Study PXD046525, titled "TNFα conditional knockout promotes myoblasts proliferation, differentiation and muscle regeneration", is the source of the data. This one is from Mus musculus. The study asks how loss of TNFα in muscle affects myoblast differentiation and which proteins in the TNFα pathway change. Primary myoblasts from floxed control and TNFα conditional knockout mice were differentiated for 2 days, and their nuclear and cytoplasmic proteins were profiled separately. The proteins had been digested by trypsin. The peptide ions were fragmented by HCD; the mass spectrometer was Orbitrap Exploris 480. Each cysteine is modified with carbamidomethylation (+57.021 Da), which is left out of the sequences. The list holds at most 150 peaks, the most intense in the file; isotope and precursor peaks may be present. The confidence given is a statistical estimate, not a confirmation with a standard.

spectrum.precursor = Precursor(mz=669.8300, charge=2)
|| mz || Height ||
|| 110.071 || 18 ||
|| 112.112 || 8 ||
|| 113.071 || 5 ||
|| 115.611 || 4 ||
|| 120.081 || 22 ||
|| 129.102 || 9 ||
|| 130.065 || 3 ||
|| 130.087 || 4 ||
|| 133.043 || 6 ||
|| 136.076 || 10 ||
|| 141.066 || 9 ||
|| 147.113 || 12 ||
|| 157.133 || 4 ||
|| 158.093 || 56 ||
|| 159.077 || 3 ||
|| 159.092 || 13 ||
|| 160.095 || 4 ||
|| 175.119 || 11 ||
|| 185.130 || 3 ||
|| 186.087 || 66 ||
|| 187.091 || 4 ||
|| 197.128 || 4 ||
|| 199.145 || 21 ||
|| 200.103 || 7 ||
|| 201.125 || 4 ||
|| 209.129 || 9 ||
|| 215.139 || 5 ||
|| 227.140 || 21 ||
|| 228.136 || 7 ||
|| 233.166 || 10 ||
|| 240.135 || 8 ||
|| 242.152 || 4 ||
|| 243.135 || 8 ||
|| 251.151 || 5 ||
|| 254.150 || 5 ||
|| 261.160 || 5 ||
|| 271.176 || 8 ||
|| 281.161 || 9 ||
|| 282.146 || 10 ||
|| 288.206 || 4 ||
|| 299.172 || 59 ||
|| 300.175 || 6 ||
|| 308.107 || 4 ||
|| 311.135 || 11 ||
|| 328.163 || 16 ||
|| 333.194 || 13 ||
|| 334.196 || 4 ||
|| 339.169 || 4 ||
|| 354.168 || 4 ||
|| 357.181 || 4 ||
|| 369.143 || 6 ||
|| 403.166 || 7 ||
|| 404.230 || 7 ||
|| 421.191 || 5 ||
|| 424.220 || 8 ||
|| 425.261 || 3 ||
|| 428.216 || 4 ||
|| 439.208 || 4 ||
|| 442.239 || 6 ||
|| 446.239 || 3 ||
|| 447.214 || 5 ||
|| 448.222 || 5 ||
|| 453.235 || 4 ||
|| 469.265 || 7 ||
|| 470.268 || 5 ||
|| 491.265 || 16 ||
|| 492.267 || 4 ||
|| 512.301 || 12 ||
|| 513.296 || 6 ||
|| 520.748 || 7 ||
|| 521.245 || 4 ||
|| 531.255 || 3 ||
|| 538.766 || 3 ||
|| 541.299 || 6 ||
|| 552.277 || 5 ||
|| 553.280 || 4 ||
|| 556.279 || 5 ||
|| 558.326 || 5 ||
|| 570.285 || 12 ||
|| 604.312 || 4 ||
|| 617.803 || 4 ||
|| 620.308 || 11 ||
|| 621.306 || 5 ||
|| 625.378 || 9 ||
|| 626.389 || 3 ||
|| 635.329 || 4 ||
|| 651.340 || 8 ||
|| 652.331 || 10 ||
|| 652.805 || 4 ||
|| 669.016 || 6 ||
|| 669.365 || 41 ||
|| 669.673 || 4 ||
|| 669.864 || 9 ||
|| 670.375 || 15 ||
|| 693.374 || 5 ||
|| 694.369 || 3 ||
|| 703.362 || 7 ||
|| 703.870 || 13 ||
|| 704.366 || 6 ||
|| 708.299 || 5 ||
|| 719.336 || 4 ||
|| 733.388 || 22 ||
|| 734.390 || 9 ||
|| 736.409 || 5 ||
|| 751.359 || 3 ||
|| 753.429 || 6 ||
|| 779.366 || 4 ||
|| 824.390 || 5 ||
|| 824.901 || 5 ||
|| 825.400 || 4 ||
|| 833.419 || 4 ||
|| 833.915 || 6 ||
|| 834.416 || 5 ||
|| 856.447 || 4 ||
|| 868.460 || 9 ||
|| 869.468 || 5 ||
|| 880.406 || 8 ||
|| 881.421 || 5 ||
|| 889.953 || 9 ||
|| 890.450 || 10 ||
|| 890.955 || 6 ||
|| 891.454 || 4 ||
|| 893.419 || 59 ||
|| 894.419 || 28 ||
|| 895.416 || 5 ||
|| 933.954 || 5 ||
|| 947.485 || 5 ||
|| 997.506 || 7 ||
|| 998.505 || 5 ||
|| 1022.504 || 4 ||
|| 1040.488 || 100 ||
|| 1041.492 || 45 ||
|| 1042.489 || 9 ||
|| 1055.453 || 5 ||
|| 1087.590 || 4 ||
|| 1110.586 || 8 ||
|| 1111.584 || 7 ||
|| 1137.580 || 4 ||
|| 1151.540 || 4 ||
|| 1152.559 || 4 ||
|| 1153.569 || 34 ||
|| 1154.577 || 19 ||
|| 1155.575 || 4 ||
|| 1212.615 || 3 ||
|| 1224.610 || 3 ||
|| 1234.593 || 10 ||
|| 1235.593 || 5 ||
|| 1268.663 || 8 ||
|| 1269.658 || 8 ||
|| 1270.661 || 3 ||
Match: NALFCLDTAWK
Match confidence: 0.99
PTMs: only the fixed ones
Molecular formula: C61H91N15O17S
Monoisotopic mass: 1337.6438 Da
Precursor error: +1.2 ppm
Intensity explained: 49%
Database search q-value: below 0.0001
Observed mass: 1337.645 Da
Peak labels: 120.081 immonium F, 129.102 y1-H2O, 130.087 y1-NH3, 133.043 immonium C(cam), 147.113 y1, 157.133 AL-CO internal, 158.093 a2, 159.092 immonium W, 160.095 immonium W isotope, 185.130 AL internal, 186.087 b2, 187.091 b2 isotope, 233.166 LF-CO internal, 261.160 LF internal, 271.176 a3, 281.161 b3-H2O, 282.146 b3-NH3, 299.172 b3, 300.175 b3 isotope, 308.107 FC internal, 333.194 y2, 334.196 y2 isotope, 404.230 y3, 421.191 LFC internal, 446.239 b4, 447.214 y7++, 520.748 y8++, 521.245 y8++ isotope, 620.308 y5, 621.306 y5 isotope, 733.388 y6, 734.390 y6 isotope, 893.419 y7, 894.419 y7 isotope, 895.416 y7 2nd isotope, 1040.488 y8, 1041.492 y8 isotope, 1042.489 y8 2nd isotope, 1153.569 y9, 1154.577 y9 isotope, 1155.575 y9 2nd isotope, 1224.610 y10